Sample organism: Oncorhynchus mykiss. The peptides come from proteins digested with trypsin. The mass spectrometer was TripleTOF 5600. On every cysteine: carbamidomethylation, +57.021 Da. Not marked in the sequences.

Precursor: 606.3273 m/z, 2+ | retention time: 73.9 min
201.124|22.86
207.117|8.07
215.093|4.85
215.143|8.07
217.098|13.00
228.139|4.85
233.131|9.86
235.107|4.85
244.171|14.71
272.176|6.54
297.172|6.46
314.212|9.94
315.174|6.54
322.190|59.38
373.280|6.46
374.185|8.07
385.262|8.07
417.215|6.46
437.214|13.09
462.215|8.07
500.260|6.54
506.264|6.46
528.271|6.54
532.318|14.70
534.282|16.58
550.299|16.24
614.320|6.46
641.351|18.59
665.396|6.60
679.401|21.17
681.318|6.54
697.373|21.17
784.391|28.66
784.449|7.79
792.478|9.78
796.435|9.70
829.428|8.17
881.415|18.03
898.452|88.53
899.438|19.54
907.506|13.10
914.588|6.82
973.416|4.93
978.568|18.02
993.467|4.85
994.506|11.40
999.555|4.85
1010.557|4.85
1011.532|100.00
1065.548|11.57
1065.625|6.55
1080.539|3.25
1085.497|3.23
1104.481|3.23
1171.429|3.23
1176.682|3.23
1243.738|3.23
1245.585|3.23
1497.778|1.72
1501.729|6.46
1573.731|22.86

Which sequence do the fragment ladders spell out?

The precursor at m/z 606.3273, charge 2+, has a neutral mass of 1210.640 Da.

y series (read from the C-terminus; start 19.018, water plus a proton):
y2 322.190: +303.172 = possibly F + R
y3 437.214: +115.024 = D
y4 550.299: +113.085 = L/I
y5 697.373: +147.074 = F
y6 784.391: +87.018 = S
y7 898.452: +114.061 = N
y8 1011.532: +113.080 = L/I
Delta (MH+ - last y): 200.12 = possibly L/I + S, or T + V

b series, N-terminal end first, starting from the mass of a proton (1.007):
b2 201.124: +200.117 = possibly L/I + S, or T + V
b3 314.212: +113.088 = L/I

From these steps alone: (200.117 Da)LNSFLD(303.172 Da). Leu and Ile weigh the same, so both are written L.

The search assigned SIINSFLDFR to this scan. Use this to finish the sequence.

200.117 Da is SI, whose residues add up to 200.116.
303.172 Da is FR, whose residues add up to 303.170.
The whole peptide comes to 1210.635 Da, against 1210.640 measured.

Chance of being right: 0.99
Marked peaks: b2 (201.124); internal SF-H2O (217.098); internal SF (235.107); b3 (314.212); y2 (322.190); y3 (437.214); y8^2 (506.264); y4 (550.299); y5 (697.373); y6 (784.391); y7-NH3 (881.415); y7 (898.452); y8-NH3 (994.506); y8 (1011.532)